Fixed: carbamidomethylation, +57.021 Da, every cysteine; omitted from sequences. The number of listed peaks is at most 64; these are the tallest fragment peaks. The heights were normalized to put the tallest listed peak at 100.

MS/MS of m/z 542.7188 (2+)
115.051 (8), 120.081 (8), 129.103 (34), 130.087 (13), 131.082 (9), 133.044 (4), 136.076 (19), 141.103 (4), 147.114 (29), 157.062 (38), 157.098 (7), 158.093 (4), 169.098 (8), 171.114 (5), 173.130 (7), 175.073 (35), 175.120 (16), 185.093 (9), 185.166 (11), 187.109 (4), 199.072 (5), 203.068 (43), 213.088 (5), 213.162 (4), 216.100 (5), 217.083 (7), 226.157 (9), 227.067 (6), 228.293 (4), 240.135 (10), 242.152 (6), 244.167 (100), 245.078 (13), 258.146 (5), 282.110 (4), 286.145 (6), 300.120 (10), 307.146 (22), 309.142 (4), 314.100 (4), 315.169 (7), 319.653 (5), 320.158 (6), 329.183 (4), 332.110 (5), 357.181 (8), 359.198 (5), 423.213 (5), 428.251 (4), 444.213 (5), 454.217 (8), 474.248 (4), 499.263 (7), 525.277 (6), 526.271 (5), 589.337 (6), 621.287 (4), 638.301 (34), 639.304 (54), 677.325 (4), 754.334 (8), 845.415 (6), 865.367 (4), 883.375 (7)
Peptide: SDEDPSFCK (high)
Modifications: only the fixed ones | Formula: C44H65N11O19S | Precursor error: +4.8 ppm | Bond coverage: 6 of 8 | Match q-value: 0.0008 | Protein match: Serine protease nudel (692672, A0A8R2C6P3) | Residues the ladder does not order: S1-D2, P5-S6
Fragment assignments:
147.11  y1
307.15  y2
454.22  y3
638.30  y5
319.65  y5(2+)
203.07  b2
332.11  b3
129.10  y1-H2O
130.09  y1-NH3
314.10  b3-H2O
175.07  a2
282.11  internal DPS-H2O
300.12  internal DPS
120.08  imm(F)
133.04  imm(C(cam))

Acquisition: The biological source of the sample is Bombyx mori. Conditions of this sample: material: whole animal; time: egg, freshly laid (white); stage: egg. The enzyme used for digestion was trypsin. Instrument: Orbitrap Exploris 480 (fragmentation by HCD).